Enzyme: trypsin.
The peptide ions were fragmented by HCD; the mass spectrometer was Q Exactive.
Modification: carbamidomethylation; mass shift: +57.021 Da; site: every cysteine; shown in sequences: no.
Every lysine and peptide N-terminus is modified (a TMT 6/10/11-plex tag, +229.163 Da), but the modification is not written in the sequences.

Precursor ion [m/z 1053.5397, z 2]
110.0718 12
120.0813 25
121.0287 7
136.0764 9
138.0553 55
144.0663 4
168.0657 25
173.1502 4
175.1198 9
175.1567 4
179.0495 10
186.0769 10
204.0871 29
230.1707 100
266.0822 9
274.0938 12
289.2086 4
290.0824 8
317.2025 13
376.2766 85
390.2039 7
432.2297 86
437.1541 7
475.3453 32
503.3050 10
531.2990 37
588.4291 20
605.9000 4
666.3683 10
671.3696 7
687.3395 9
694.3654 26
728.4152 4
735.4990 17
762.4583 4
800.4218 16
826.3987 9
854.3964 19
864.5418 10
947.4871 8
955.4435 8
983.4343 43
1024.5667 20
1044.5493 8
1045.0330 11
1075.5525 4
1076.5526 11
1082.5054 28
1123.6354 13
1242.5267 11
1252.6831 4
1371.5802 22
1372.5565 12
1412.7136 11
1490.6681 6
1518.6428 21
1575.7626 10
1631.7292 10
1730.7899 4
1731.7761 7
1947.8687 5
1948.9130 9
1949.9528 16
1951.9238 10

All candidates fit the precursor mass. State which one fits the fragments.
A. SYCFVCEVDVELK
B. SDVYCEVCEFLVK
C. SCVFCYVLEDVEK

Chosen: B (SDVYCEVCEFLVK).

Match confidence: secure, 99%
Assignments:
F immonium	120.08
Y immonium	136.08
tag ion	230.17
a1	289.21
internal-CE	290.08
b1	317.20
y1	376.28
internal-EFL	390.20
b2	432.23
y2	475.35
a3	503.31
b3	531.30
y3	588.43
a4	666.37
b4	694.37
y4	735.50
a5	826.40
b5	854.40
y5	864.54
a6	955.44
b6	983.43
y6	1024.57
prec-NH3++	1045.03
b7	1082.51
y7	1123.64
b8	1242.53
y8	1252.68
b9	1371.58
y9	1412.71
b10	1518.64
y10	1575.76
b11	1631.73
b12	1730.79